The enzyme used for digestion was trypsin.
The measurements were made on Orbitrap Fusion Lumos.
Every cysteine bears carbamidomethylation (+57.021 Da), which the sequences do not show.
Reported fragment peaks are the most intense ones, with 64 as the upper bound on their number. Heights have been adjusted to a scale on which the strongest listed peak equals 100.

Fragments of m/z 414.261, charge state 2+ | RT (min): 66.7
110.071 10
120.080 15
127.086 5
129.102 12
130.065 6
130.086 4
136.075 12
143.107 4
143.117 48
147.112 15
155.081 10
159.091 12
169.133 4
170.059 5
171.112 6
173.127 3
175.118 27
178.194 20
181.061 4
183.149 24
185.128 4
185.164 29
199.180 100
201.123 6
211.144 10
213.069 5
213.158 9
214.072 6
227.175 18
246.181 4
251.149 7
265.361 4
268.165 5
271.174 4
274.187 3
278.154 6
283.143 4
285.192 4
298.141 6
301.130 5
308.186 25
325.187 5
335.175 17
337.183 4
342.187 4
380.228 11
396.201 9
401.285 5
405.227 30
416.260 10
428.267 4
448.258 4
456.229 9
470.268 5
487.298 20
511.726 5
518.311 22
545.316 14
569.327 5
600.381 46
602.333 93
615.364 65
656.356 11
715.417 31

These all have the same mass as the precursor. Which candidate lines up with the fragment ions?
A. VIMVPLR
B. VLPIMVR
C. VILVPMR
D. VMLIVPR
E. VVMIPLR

The answer is B.

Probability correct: 0.99
Assigned peaks: y5 (615.364) | y3 (405.227) | a2 (185.164) | y1 (175.118) | y5(2+) (308.186) | y4 (518.311) | b2 (213.158) | y4-17(2+) (251.149) | y2 (274.187)